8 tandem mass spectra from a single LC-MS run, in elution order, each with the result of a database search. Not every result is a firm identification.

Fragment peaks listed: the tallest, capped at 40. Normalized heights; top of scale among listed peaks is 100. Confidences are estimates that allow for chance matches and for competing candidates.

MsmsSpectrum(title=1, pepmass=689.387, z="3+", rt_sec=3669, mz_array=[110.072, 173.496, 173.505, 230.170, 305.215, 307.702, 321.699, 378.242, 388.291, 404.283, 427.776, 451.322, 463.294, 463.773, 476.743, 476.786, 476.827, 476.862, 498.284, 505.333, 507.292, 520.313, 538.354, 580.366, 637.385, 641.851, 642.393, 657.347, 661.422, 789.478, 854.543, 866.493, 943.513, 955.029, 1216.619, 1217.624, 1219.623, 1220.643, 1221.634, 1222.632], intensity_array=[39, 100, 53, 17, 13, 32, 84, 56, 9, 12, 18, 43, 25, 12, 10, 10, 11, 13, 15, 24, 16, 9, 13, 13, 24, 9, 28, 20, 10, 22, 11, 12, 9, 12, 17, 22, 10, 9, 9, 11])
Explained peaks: 451.32 y1+ +K[TMTpro] | 580.37 y2+ +E | 637.39 y3+ +G | 866.49 y5+ +TQ | 404.28 b1+ +[TMTpro]-V | 505.33 b2+ +T | 642.39 b3+ +H | 321.70 b3++ | 378.24 b4++ +L | 854.54 b5+ +V | 427.78 b5++ | 463.29 b6++ +A | 520.31 b7++ +N | 641.85 b9-H2O++ | 110.07 imm H | 305.22 whole tag
Possible identities:
1) [TMTpro]-VTHLVANC[Carbamidomethyl]TQGEK[TMTpro] at M+1 | confident, 99%
Modifications: a TMTpro tag on the N-terminus, carbamidomethylation on C8 and a TMTpro tag on K13; Elemental formula: C76[13C]14H151N21[15N]4O27S; Monoisotopic mass: 2064.1283 Da; Protein: Protein ECT2 (Ect2, Q07139)

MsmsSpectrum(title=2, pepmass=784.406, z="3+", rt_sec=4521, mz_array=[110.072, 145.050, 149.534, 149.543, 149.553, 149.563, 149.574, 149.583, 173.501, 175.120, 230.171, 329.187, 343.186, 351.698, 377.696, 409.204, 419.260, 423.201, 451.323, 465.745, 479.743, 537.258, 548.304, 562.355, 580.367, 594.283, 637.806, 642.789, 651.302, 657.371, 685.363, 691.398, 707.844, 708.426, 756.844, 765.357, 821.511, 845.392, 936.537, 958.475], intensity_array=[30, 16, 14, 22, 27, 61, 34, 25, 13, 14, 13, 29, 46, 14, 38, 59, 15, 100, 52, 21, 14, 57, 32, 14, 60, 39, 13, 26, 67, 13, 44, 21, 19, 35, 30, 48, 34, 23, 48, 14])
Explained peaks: 451.32 y1+ +K[TMTpro] | 580.37 y2+ +E | 708.43 y3+ +Q | 821.51 y4+ +L | 936.54 y5+ +D | 419.26 b1+ +[TMTpro]-N | 548.30 b2+ +E | 685.36 b3+ +H | 343.19 b3++ | 845.39 b4+ +C[Carbamidomethyl] | 423.20 b4++ | 958.48 b5+ +I | 479.74 b5++ | 537.26 b6++ +D | 594.28 b7++ +N | 651.30 b8++ +N | 707.84 b9++ +I | 765.36 b10++ +D | 562.36 y2-H2O+ | 691.40 y3-NH3+ | 642.79 b8-NH3++ | 756.84 b10-NH3++ | 657.37 a3+ | 110.07 imm H
Possible identities:
1) [TMTpro]-NEHC[Carbamidomethyl]IDNNIDLQEK[TMTpro] at M+1 | confident, 99%
Modifications: a TMTpro tag on the N-terminus, carbamidomethylation on C4 and a TMTpro tag on K14; Elemental formula: C86[13C]14H162N24[15N]4O34S; Monoisotopic mass: 2349.1880 Da; Protein: R3H domain containing 1 (R3hdm1, Q3URW7)

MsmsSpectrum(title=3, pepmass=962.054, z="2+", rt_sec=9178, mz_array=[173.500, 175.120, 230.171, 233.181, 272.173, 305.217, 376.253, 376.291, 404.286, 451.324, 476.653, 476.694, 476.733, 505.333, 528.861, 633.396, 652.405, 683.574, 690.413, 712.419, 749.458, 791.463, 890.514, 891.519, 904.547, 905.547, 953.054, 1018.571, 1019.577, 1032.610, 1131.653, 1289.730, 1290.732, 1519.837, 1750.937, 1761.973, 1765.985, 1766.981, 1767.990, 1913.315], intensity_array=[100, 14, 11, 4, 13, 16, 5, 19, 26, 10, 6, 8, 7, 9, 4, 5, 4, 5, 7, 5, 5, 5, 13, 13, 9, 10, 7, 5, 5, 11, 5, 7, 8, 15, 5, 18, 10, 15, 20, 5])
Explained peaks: 175.12 y1+ +R | 890.51 y7+ | 1018.57 y8+ +Q | 1131.65 y9+ +L | 1289.73 y11+ +GT | 404.29 b1+ +[TMTpro]-V | 505.33 b2+ +T | 633.40 b3+ +Q | 690.41 b4+ +G | 791.46 b5+ +T | 904.55 b6+ +L | 1032.61 b7+ +Q | 376.29 a1+ | 953.05 precursor-NH3++ | 305.22 whole tag | 891.52 y7+ M+1 | 905.55 b6+ M+1 | 1019.58 y8+ M+1 | 1290.73 y11+ M+1
Possible identities:
1) [TMTpro]-VTQGTLQPTLYQIR at M+1 | confident, 99%
Modifications: a TMTpro tag on the N-terminus; Elemental formula: C80[13C]7H145N21[15N]2O25; Monoisotopic mass: 1921.0958 Da; Protein: Protein flightless-1 homolog (Flii, Q9JJ28)

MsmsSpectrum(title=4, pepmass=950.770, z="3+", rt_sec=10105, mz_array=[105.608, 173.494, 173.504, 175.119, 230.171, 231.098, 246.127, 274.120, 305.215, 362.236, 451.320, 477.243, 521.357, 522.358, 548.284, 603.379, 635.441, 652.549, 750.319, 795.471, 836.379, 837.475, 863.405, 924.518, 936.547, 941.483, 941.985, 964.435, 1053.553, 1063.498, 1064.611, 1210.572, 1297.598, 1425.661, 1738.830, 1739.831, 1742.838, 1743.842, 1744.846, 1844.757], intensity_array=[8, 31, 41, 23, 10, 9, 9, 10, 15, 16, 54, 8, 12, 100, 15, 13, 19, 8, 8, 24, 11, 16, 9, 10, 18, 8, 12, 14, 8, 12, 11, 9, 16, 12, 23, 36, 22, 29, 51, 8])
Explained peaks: 451.32 y1+ +K[TMTpro] | 522.36 y2+ +A | 635.44 y3+ +I | 795.47 y4+ +C[Carbamidomethyl] | 924.52 y5+ +E | 1053.55 y6+ +E | 274.12 b2+ +WS | 750.32 b8+ | 863.41 b9+ +I | 246.13 a2+ | 305.22 whole tag
Possible identities:
1) WSGFSGGAIEC[Carbamidomethyl]ETAENTEEC[Carbamidomethyl]IAK[TMTpro] | fairly confident, 90%
Modifications: carbamidomethylation on C11, carbamidomethylation on C20 and a TMTpro tag on K23; Elemental formula: C114[13C]7H185N29[15N]2O44S2; Monoisotopic mass: 2849.2809 Da; Protein: Serotransferrin (TF, Q29443)

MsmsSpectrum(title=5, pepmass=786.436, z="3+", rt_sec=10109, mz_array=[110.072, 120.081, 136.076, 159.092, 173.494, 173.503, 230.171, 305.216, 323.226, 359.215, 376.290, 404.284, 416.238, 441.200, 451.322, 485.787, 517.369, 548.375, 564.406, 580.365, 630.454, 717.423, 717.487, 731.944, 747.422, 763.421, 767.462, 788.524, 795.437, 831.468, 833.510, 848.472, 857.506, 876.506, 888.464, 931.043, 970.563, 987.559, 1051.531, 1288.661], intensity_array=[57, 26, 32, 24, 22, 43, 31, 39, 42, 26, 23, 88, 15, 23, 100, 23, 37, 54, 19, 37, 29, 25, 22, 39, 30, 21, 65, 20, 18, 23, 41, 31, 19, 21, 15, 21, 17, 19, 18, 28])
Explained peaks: 451.32 y1+ +K[TMTpro] | 564.41 y2+ +L | 833.51 y5+ +GPD | 970.56 y6+ +H | 485.79 y6++ | 404.28 b1+ +[TMTpro]-V | 747.42 b4+ +DID | 848.47 b5+ +T | 376.29 a1+ | 110.07 imm H | 305.22 whole tag
Possible identities:
1) [TMTpro]-VDIDTPQVDVHGPDLK[TMTpro] at M+1 | tentative, 45%
2) [TMTpro]-VDIDTPQ[Deamidated]VDVHGPDLK[TMTpro] | tentative, 45%
The extra dalton could be deamidation or an isotope peak.
Protein: AHNAK nucleoprotein (Ahnak, E9Q616)

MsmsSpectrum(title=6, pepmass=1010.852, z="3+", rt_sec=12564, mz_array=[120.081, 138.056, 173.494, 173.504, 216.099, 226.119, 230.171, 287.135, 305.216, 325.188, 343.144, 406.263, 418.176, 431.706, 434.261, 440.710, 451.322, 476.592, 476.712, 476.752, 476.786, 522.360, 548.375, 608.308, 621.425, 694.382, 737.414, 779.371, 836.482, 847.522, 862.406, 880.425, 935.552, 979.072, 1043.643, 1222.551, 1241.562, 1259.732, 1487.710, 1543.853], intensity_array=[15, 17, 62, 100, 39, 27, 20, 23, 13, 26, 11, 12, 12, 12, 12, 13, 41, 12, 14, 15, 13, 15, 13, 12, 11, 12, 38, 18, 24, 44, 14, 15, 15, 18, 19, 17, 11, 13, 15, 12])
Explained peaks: 451.32 y1+ +K[TMTpro] | 737.41 y4+ +GND | 836.48 y5+ +V | 935.55 y6+ +V | 1259.73 y9+ +PQV | 434.26 b1+ +[TMTpro]-E | 779.37 b4+ +GC[Carbamidomethyl]Q | 880.43 b5+ +T | 862.41 b5-H2O+ | 1222.55 b8-H2O+ | 406.26 a1+ | 325.19 int. PQV | 608.31 int. PGEPQV | 120.08 imm F | 305.22 whole tag
Possible identities:
1) [TMTpro]-EGC[Carbamidomethyl]QTC[Carbamidomethyl]LSFVPGEPQVVVGNDK[TMTpro] at M+2 | fairly confident, 90%
Modifications: a TMTpro tag on the N-terminus, carbamidomethylation on C3, carbamidomethylation on C6 and a TMTpro tag on K22; Elemental formula: C118[13C]14H212N30[15N]4O42S2; Monoisotopic mass: 3027.5291 Da; Protein: Chromosome-associated kinesin KIF4 (Kif4, P33174)

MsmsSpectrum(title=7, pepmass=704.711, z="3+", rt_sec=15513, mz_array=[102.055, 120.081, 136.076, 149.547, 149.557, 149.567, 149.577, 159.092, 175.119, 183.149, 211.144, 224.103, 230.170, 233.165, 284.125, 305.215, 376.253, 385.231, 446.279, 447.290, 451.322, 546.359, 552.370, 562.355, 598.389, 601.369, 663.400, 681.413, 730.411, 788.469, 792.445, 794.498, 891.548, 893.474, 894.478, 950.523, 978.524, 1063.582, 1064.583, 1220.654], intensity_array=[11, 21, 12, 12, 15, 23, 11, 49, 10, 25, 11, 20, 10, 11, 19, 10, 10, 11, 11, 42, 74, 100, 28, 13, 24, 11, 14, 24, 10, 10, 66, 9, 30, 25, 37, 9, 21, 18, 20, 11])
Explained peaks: 451.32 y1+ +K[TMTpro] | 598.39 y2+ +F | 233.17 a2+ | 102.06 imm E | 120.08 imm F | 305.22 whole tag
Possible identities:
1) LFVGNLPADITEDEFK[TMTpro] | tentative, 60%

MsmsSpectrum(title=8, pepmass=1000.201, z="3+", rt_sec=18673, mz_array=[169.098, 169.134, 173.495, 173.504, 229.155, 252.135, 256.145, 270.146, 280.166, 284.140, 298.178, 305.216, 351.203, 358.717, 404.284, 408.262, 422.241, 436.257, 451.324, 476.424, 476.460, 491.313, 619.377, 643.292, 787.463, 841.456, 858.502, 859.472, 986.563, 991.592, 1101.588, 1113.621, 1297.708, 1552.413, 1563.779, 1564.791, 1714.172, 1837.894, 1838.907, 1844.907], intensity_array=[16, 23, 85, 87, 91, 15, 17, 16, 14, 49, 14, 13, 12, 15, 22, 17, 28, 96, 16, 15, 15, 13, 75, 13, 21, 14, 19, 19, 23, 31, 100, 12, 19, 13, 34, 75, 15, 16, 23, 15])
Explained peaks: 229.16 y2+ +PL | 404.28 b1+ +[TMTpro]-V | 491.31 b2+ +S | 619.38 b4+ +GA | 787.46 b6+ +PA | 858.50 b7+ +A | 986.56 b8+ +Q | 1101.59 b9+ +D | 1297.71 b11+ +PV | 252.14 int. PGP | 270.15 int. PAT | 280.17 int. PVT-H2O | 298.18 int. PVT | 351.20 int. PGPV | 422.24 int. PGPVA | 436.26 int. PVAPA | 305.22 whole tag
Possible identities:
1) [TMTpro]-VSGAPAAQDPVTETPGPVAPAPATPWPL | fairly confident, 90%
Modifications: a TMTpro tag on the N-terminus; Elemental formula: C131[13C]7H213N31[15N]2O41; Monoisotopic mass: 2997.5772 Da; Termini: one end was not made by the enzyme

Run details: Sampled organism(s): Mus musculus. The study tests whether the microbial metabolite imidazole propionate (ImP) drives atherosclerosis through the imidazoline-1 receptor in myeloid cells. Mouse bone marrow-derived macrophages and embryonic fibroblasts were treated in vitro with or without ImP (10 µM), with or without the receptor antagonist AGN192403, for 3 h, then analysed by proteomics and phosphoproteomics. Cleavage enzyme: trypsin. Peptides were fragmented with HCD and the spectra were recorded on Orbitrap Fusion.